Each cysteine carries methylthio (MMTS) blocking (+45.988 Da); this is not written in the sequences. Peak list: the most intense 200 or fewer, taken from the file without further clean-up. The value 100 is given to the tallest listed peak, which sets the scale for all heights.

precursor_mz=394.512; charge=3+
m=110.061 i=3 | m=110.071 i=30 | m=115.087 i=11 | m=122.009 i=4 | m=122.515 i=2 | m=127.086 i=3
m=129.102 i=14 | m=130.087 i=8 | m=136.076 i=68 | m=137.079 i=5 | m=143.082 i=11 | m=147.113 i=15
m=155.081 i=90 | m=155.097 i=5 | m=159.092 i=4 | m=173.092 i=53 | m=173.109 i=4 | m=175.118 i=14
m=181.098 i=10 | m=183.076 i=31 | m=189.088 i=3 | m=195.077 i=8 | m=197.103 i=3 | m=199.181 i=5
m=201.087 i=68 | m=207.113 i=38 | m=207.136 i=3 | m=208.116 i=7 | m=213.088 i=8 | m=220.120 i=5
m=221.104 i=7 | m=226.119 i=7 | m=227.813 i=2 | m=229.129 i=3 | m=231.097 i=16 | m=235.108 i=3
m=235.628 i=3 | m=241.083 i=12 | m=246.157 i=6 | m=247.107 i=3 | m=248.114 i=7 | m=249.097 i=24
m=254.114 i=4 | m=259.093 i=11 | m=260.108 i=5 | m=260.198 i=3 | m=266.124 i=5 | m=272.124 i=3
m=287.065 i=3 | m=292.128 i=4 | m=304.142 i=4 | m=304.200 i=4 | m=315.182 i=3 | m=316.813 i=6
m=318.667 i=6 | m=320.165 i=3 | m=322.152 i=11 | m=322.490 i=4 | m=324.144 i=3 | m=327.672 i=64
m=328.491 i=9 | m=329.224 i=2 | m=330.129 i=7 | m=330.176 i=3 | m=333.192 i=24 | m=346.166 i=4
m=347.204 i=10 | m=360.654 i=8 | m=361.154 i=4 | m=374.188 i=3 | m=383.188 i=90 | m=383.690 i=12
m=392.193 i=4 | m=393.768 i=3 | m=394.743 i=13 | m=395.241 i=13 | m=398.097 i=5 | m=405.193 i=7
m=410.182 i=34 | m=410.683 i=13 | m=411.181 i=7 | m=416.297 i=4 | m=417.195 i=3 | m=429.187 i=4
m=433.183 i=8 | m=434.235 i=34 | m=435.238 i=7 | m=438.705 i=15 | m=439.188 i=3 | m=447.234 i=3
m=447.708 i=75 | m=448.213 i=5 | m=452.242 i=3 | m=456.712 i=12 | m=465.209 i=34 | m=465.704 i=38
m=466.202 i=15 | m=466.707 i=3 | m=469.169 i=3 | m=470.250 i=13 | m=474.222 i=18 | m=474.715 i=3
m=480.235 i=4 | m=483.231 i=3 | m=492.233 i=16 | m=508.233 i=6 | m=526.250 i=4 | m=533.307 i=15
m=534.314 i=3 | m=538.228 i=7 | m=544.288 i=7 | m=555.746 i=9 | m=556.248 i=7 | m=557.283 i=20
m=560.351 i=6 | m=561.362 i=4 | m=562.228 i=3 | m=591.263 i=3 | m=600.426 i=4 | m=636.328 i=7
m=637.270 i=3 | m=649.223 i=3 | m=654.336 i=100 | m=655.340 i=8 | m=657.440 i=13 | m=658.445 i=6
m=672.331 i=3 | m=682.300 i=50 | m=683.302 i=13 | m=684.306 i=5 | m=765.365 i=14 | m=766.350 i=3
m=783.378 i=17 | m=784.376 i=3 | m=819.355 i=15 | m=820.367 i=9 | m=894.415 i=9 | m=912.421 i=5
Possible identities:
1. AYQHCVSTAR (prob. 99%)
Modifications: only the fixed ones | Backbone bonds with an ion: 9 of 9 | Measured neutral mass: 1180.514 Da
Labelled peaks: 175.118 [y1]; 246.157 [y2]; 347.204 [y3]; 434.235 [y4]; 533.307 [y5]; 682.300 [y6]; 819.355 [y7]; 410.182 [y7++]; 474.222 [y8++]; 555.746 [y9++]; 235.108 [b2]; 649.223 [b5]; 229.129 [y2-NH3]; 330.176 [y3-NH3]; 465.209 [y8-H2O++]; 465.704 [y8-NH3++]; 207.113 [a2]; 591.263 [precursor++]; 429.187 [YQH internal]; 110.071 [Imm-H]; 136.076 [Imm-Y]; 137.079 [Imm-Y 13C]; 208.116 [a2 13C]; 410.683 [y7++ 13C]; 411.181 [y7++ 13C2]; 435.238 [y4 13C]; 466.202 [y8-NH3++ 13C]; 466.707 [y8-NH3++ 13C2]; 534.314 [y5 13C]; 556.248 [y9++ 13C]; 683.302 [y6 13C]; 684.306 [y6 13C2]
Probable second peptide in the scan: EAAEEPSHWK [z=3] - 147.113 [y1]; 201.087 [b2]; 272.124 [b3]; 333.192 [y2]; 470.250 [y3]; 557.283 [y4]; 654.336 [y5]; 783.378 [y6]; 912.421 [y7]

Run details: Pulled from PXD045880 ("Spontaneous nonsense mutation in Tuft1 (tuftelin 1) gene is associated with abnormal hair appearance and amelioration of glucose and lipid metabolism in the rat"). The sample was obtained from Rattus norvegicus. Experimental condition: strain: BXH6 recombinant inbred; material: liver; genotype: wild type. Proteins were cut into peptides with trypsin. The mass spectrometer used was Orbitrap Exploris 480, with HCD as the fragmentation method.